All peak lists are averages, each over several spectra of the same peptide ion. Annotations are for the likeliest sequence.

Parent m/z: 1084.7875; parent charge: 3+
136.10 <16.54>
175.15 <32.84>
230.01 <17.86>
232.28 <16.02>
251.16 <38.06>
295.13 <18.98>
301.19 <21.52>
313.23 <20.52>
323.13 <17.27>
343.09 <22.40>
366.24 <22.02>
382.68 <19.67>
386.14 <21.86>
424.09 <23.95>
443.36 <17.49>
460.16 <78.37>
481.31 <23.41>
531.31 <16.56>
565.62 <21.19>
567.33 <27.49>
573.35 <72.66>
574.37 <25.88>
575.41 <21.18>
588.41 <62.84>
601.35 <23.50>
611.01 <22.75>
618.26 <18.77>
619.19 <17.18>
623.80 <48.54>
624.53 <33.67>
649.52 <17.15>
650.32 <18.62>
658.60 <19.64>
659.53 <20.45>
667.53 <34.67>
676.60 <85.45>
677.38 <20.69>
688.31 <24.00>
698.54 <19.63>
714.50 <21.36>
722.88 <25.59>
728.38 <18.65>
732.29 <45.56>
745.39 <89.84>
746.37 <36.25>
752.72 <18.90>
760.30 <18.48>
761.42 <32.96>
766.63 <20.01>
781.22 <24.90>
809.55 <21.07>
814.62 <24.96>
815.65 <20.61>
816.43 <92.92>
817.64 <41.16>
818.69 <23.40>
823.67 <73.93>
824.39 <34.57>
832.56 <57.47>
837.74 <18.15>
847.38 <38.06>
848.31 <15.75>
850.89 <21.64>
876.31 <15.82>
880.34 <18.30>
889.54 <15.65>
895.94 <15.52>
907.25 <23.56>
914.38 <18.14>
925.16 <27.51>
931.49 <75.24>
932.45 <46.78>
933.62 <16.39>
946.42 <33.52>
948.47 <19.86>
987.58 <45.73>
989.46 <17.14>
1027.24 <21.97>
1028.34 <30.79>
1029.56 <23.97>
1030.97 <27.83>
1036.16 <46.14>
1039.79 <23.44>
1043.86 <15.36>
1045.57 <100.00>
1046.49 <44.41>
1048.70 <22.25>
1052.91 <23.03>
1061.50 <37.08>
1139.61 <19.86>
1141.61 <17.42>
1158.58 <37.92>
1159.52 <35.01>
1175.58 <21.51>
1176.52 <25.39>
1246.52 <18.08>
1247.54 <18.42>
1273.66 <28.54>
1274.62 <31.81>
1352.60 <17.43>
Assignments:
175.15  y1 +R
460.16  y4 +NNG
573.35  y5 +I
688.31  y6 +D
745.39  y7 +G
816.43  y8 +A
931.49  y9 +D
1045.57  y10 +N
1158.58  y11 +L
1273.66  y12 +D
895.94  y18²⁺
251.16  b2 +LH
366.24  b3 +D
481.31  b4 +D
618.26  b5 +H
732.29  b6 +N
847.38  b7 +D
946.42  b8 +V
1061.50  b9 +D
531.31  b9²⁺
1175.58  b10 +N
588.41  b10²⁺
1246.52  b11 +A
623.80  b11²⁺
667.53  b12²⁺ +S
760.30  b14²⁺ +EG
832.56  b16²⁺ +GS
728.38  y7-NH3
914.38  y9-NH3
232.28  y2 or b4-H2O²⁺
574.37  y5 isotope
746.37  y7 isotope
848.31  b7 isotope
932.45  y9 isotope
1046.49  y10 isotope
1159.52  y11 isotope
Candidates, best first: {"LHDDHNDVDNASEGGSMANDLNDAGDINNGR": "very strong"}
Modified residues: none
Chemical formula: C126H194N44O56S
Monoisotopic mass: 3251.3406 Da

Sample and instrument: The sample was obtained from Zea mays. The peptide ions were fragmented by HCD. Expect fragment mass errors of up to 0.5 m/z.